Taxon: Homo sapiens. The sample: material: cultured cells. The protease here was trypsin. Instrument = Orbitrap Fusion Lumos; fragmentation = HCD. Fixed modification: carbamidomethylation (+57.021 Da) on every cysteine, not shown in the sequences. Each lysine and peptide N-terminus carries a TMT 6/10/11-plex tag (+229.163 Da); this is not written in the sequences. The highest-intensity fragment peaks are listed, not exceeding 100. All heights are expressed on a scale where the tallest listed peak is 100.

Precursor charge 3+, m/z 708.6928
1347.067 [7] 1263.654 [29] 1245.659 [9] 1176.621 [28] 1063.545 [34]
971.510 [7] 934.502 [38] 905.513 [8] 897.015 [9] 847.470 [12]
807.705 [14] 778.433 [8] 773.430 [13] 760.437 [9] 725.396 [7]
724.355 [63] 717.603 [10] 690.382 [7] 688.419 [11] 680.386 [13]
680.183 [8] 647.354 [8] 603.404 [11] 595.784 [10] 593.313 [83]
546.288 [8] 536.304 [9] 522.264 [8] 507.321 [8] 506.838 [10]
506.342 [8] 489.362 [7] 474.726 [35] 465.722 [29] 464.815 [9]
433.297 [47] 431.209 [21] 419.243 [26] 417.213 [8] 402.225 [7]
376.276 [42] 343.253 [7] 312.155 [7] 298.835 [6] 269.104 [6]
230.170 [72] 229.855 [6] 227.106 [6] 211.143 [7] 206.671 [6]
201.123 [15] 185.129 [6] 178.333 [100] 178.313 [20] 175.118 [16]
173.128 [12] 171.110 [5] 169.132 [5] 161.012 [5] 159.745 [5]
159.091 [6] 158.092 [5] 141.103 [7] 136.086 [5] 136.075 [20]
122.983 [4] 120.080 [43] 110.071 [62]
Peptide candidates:
1. TFDMHSLESSLIDIMR (99%)
Modified residues: only the fixed ones | Theoretical neutral mass: 2123.0594 Da | Explained intensity: 56% | Backbone bonds with an ion: 11 of 15 | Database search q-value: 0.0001 | From protein: Cytoplasmic polyadenylation element-binding protein 4 (CPEB4, Q17RY0) | Protein positions: 380-395 | Taxon: Homo sapiens | Observed mass: 2123.057 Da | Order taken from the database: T1-D3, I12-D13, I14-M15
Labelled peaks: 175.118 = y1 +R, 419.243 = y3 +IM, 647.354 = y5 +ID, 760.437 = y6 +L, 847.470 = y7 +S, 934.502 = y8 +S, 1063.545 = y9 +E, 1176.621 = y10 +L, 1263.654 = y11 +S, 593.313 = b3 +TFD, 724.355 = b4 +M, 431.209 = b5^2 +H, 474.726 = b6^2 +S, 595.784 = b8^2 +LE, 158.092 = y1-17, 1245.659 = y11-18, 465.722 = b6-18^2, 522.264 = b7-18^2, 173.128 = internal-SL-28, 201.123 = internal-SL, 269.104 = internal-MH, 110.071 = imm H, 120.080 = imm F, 230.170 = cleaved tag